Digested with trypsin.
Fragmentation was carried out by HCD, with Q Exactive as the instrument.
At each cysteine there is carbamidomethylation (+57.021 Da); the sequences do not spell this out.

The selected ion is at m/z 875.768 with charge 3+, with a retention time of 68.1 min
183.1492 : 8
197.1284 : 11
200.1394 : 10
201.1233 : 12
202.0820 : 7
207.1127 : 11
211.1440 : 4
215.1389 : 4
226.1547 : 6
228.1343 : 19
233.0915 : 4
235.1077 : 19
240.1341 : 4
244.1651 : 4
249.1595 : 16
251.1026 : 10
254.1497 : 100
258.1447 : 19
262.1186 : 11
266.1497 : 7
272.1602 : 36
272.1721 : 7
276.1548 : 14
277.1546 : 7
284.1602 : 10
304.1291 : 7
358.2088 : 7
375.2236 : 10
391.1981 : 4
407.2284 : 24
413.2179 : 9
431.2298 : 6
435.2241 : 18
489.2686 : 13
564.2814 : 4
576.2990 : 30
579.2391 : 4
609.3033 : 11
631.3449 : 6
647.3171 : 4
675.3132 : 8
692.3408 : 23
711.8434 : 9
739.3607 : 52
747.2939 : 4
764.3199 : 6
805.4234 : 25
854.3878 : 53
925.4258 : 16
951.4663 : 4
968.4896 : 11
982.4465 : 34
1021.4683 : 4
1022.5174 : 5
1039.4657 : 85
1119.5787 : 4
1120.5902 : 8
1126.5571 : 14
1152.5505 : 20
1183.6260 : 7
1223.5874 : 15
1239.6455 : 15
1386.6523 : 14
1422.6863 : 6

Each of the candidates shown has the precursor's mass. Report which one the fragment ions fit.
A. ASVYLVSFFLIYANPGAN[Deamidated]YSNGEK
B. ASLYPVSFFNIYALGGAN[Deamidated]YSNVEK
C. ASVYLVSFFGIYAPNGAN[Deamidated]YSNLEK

Choice B, ASLYPVSFFNIYALGGAN[Deamidated]YSNVEK.

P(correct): 0.99
Fragment matches:
- y2, 276.1548
- y3, 375.2236
- y4, 489.2686
- y5, 576.2990
- y6, 739.3607
- y7, 854.3878
- y8, 925.4258
- y9, 982.4465
- y10, 1039.4657
- y11, 1152.5505
- y12, 1223.5874
- y13, 1386.6523
- b3, 272.1602
- b4, 435.2241
- b6, 631.3449
- b10, 1126.5571
- b11, 1239.6455
- y2-H2O, 258.1447
- b3-H2O, 254.1497
- a3, 244.1651
- a4, 407.2284
- internal PV, 197.1284
- internal NI-CO, 200.1394
- internal SL, 201.1233
- internal SN, 202.0820
- internal SF-CO, 207.1127
- internal NI, 228.1343
- internal YS-H2O, 233.0915
- internal SF, 235.1077
- internal LY-CO, 249.1595
- internal YS, 251.1026
- internal FN, 262.1186
- internal PVS-H2O, 266.1497
- internal LY, 277.1546
- internal PVS, 284.1602
- internal NIY, 391.1981
- internal PVSF, 431.2298
- internal PVSFFN, 692.3408